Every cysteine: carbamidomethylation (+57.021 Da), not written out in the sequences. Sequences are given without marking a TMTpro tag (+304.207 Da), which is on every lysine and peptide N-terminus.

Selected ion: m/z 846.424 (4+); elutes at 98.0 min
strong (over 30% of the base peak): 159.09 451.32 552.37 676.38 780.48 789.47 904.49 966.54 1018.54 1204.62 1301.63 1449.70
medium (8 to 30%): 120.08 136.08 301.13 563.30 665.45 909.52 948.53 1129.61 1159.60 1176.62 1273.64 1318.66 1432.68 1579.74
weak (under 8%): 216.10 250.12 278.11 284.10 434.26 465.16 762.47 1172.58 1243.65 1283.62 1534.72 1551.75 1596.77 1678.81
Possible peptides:
  EEILDNWNMFVGSQATNYGEDLTK	99%
Elemental formula: C137[13C]14H230N32[15N]4O49S
Calculated mass: 3381.6684 Da
Matched intensity: 95%
Bond coverage: 18 of 23
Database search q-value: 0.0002
Protein match: Reticulocalbin-1 (Rcn1, D3ZUB0)
Taxon: Rattus norvegicus
Observed mass: 3381.667 Da
What each peak is: imm. F (120.08), imm. Y (136.08), imm. W (159.09), SQ internal (216.10), NY-CO internal (250.12), NY internal (278.11), NW internal (301.13), b1 (434.26), y1 (451.32), YGED internal (465.16), y2 (552.37), b2 (563.30), y3 (665.45), b3 (676.38), y4-H2O (762.47), y4 (780.48), b4 (789.47), b5 (904.49), y5 (909.52), y6-H2O (948.53), y6 (966.54), b6 (1018.54), y7 (1129.61), a7 (1176.62), b7 (1204.62), y8 (1243.65), b8-NH3 (1301.63), b8 (1318.66), b9-NH3 (1432.68), b9 (1449.70), b10-NH3 (1579.74), b10 (1596.77), b11-NH3 (1678.81)

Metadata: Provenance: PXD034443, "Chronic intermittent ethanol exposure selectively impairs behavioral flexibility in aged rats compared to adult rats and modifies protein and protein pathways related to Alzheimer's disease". The biological material was derived from Rattus norvegicus. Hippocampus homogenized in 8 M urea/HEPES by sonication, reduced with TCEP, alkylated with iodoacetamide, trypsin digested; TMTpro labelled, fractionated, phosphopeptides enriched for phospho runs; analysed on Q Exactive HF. Digestion was done with trypsin. The instrument was Q Exactive HF.